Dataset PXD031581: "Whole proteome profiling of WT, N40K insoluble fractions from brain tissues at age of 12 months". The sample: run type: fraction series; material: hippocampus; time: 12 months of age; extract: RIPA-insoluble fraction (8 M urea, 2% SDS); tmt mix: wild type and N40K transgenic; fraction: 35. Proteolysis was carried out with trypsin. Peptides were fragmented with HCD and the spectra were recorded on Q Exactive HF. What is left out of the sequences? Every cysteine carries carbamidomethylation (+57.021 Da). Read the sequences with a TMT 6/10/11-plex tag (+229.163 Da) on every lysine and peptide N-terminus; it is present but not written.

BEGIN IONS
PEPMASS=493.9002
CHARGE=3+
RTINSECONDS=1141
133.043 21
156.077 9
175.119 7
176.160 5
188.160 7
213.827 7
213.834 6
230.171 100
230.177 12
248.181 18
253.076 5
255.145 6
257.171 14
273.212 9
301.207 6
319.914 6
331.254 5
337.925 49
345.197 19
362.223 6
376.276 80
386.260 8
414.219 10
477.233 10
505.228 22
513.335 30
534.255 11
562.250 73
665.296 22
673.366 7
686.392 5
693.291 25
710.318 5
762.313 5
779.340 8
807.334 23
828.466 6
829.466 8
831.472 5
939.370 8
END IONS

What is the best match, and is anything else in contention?
DCGMNCHK
Conf.: 90%

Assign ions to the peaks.
230.17 whole tag, 376.28 y1, 562.25 b3, 513.34 y2, 693.29 b4, 807.33 b5, 505.23 b2, 665.30 a4, 133.04 Imm-C(cam), 345.20 b1, 257.17 y2++, 534.26 a3, 477.23 a2, 779.34 a5, 673.37 y3